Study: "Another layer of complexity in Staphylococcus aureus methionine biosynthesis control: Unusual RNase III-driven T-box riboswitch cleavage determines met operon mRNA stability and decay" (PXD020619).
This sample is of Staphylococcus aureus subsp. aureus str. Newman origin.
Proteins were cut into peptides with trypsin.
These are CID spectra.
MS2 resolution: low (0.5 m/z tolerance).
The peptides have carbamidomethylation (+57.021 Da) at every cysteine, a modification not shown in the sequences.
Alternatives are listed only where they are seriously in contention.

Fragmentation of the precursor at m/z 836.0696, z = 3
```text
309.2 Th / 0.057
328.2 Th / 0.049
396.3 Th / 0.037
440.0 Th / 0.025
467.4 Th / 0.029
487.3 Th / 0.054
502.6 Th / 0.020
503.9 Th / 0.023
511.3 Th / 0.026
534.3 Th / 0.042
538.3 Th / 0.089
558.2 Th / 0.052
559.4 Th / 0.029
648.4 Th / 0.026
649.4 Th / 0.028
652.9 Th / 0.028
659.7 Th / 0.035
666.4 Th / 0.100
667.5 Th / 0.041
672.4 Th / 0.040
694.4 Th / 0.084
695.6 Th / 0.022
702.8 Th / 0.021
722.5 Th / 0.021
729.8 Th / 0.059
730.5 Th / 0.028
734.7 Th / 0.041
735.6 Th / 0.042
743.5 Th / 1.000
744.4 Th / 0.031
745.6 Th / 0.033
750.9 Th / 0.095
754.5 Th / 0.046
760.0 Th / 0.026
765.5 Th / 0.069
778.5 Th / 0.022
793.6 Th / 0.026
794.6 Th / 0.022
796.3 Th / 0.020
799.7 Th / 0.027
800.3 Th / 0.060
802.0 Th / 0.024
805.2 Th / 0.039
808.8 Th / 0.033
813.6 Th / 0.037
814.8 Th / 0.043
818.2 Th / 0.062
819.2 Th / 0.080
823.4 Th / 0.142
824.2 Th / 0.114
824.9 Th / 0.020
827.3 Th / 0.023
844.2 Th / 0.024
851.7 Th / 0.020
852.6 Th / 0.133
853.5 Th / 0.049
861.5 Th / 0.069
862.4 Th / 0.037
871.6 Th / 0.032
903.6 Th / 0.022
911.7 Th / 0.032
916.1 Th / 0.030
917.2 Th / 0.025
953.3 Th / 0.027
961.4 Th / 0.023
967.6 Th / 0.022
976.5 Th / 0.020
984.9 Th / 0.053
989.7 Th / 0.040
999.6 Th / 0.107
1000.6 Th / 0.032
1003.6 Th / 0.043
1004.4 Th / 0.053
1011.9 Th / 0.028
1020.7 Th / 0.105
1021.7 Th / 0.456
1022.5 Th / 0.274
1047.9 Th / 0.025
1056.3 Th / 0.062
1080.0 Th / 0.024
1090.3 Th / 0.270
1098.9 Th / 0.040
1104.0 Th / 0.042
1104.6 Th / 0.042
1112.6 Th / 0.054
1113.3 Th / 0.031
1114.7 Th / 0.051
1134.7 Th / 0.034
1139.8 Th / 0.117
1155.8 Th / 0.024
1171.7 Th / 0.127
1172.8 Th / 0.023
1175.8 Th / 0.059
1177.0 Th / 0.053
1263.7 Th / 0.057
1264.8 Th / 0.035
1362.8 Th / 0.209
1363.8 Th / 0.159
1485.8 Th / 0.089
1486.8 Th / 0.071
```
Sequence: NNVK(+8)PNWCPGCGDFSVQAAIQK(+8)
Match probability: 0.99
Competing matches: -
Mods: a heavy SILAC label on K4 and a heavy SILAC label on K22; Elemental formula: C95[13C]12H164N28[15N]4O33S2; Error: +0.2 ppm; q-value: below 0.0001; Species: Staphylococcus aureus; Measured neutral mass: 2505.187 Da
Peak assignments:
mz,ion
328.2,b3
396.3,y3
467.4,y4
538.3,y5
648.4,y6-H2O
649.4,y6-NH3
666.4,y6
667.5,y6 iso1
743.5,y14++
765.5,y7
823.4,y15++
852.6,y8
853.5,y8 iso1
861.5,b7
871.6,b15++
999.6,y9
1000.6,y9 iso1
1020.7,b18++
1021.7,y18++
1090.3,y19++
1112.6,b20++
1114.7,y10
1139.8,y20++
1171.7,y11
1172.8,y11 iso1
1485.8,y14
1486.8,y14 iso1